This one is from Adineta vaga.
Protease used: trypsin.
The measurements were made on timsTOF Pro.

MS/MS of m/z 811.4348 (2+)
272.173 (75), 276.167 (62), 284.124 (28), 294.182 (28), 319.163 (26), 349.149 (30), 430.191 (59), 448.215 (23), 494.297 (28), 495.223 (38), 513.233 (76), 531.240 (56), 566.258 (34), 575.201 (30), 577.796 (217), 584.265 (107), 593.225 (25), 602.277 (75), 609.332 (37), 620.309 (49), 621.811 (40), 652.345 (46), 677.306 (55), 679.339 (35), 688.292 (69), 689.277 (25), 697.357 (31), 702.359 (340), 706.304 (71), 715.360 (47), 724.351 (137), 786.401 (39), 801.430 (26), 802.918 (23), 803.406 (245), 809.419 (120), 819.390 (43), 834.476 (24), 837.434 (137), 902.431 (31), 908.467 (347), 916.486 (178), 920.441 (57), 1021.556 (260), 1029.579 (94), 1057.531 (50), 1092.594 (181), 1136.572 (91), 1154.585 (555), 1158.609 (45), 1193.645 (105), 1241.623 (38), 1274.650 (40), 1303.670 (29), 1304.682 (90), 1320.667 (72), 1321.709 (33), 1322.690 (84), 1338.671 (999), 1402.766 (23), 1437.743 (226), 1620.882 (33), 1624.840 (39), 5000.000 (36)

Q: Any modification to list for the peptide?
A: No modifications to list.

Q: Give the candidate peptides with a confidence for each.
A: IAVPSPFTFTIGDTR
Probability: 0.99

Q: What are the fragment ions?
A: 276.167 is y2, 448.215 is y4, 577.796 is y10^2+, 802.918 is prec-17^2+, 809.419 is y7, 1057.531 is y9, 1136.572 is y10-18, 1154.585 is y10, 1241.623 is y11, 1320.667 is y12-18, 1338.671 is y12, 1437.743 is y13
Probably co-isolated: DSVQTALALDDSLFK (2+), giving 294.182 is y2, 430.191 is b4, 494.297 is y4, 531.240 is b5, 602.277 is b6, 715.360 is b7, 724.351 is y6, 786.401 is b8, 837.434 is y7, 908.467 is y8, 1021.556 is y9, 1092.594 is y10, 1193.645 is y11, 1321.709 is y12